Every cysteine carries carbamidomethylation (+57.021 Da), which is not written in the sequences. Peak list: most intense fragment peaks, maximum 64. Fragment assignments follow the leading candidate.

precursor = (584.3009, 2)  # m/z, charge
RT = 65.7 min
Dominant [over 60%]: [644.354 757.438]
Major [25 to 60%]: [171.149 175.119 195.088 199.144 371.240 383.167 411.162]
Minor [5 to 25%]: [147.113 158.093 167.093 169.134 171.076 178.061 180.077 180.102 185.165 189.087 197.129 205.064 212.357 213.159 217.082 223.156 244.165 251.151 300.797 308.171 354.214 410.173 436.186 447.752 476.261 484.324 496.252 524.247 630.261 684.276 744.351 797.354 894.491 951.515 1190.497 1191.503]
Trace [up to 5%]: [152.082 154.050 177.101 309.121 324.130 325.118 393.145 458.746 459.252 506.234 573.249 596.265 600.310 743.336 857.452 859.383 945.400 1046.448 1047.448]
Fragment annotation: y1 +R = 175.119 | y3 +PV = 371.240 | y4 +L = 484.324 | y5 +C = 644.354 | y6 +L = 757.438 | y7 +H = 894.491 | y7^2+ = 447.752 | y8 +G = 951.515 | y8^2+ = 476.261 | b2 +SE = 217.082 | b4 +GH = 411.162 | b5 +L = 524.247 | b6 +C = 684.276 | b7 +L = 797.354 | y1-NH3 = 158.093 | y3-NH3 = 354.214 | b5-H2O = 506.234 | a2 = 189.087 | a4 = 383.167 | a5 = 496.252 | internal-GH-CO = 167.093 | internal-PV-CO = 169.134 | internal-GH = 195.088 | internal-PV = 197.129 | internal-HL-CO = 223.156 | internal-HL = 251.151 | internal-GHL = 308.171 | internal-EGH = 324.130
First choice: SEGHLCLPVR 99%
Intensity explained: 71% | Cleavages seen: 7 of 9 | Protein: NAD kinase 2, mitochondrial (Nadk2, Q1HCL7) | Residues: 171-180 | Precursor neutral mass: 1166.587 Da

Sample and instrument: The analysed material came from Rattus norvegicus. Conditions of this sample: strain: Sprague-Dawley; material: liver; treatment: none (standard diet alone); dose: 0 mg/kg body weight; medium: standard diet; time: 12 weeks. Digestion protease: trypsin. Instrument: Q Exactive, HCD.